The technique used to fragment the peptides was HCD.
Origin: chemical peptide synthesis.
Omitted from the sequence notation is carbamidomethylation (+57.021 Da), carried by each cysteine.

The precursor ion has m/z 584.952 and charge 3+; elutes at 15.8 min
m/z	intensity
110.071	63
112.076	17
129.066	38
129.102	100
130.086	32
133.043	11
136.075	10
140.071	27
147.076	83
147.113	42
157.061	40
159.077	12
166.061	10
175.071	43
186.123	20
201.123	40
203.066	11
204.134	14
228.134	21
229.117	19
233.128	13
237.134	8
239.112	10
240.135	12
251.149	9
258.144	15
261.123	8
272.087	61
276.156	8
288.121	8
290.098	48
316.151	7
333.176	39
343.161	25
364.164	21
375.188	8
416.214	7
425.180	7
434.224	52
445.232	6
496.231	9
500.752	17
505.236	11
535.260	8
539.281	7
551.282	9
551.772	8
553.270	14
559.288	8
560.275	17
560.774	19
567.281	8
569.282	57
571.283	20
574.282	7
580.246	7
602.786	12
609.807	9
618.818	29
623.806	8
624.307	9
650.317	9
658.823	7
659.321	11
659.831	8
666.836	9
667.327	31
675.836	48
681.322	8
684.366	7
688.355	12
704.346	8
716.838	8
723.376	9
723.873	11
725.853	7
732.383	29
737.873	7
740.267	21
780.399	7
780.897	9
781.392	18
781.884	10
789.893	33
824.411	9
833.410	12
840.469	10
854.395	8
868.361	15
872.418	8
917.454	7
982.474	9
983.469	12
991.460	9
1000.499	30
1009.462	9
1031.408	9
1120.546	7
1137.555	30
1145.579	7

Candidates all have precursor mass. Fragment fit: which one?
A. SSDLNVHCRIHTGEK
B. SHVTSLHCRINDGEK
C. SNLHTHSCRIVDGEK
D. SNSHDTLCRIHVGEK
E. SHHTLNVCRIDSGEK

Choice A (SSDLNVHCRIHTGEK). Matches (b and y ions) = 18 for A, 7 for B, 5 for C, 4 for D and 7 for E.

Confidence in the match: 0.99
Assigned peaks: 110.071 H immonium; 129.102 y1-H2O; 130.086 y1-NH3; 133.043 C(cam) immonium; 147.076 a2; 147.113 y1; 157.061 b2-H2O; 159.077 internal TG; 175.071 b2; 201.123 internal DL-CO; 203.066 internal SD; 228.134 internal LN; 229.117 internal DL; 237.134 internal VH; 239.112 internal HT; 251.149 internal IH; 258.144 y2-H2O; 272.087 b3-H2O; 276.156 y2; 288.121 internal TGE; 290.098 b3; 316.151 y3-NH3; 333.176 y3; 343.161 internal DLN; 416.214 y4-H2O; 425.180 internal HTGE; 434.224 y4; 500.752 y8++; 553.270 y5-H2O; 560.275 y9-H2O++; 560.774 y9-NH3++; 567.281 internal HCRI; 569.282 y9++; 571.283 y5; 609.807 y10-H2O++; 618.818 y10++; 666.836 y11-H2O++; 667.327 y11-NH3++; 675.836 y11++; 684.366 y6; 723.376 y12-H2O++; 723.873 y12-NH3++; 732.383 y12++; 789.893 y13++; 824.411 y14-H2O++; 833.410 y14++; 840.469 y7; 983.469 y8-NH3; 1000.499 y8; 1137.555 y9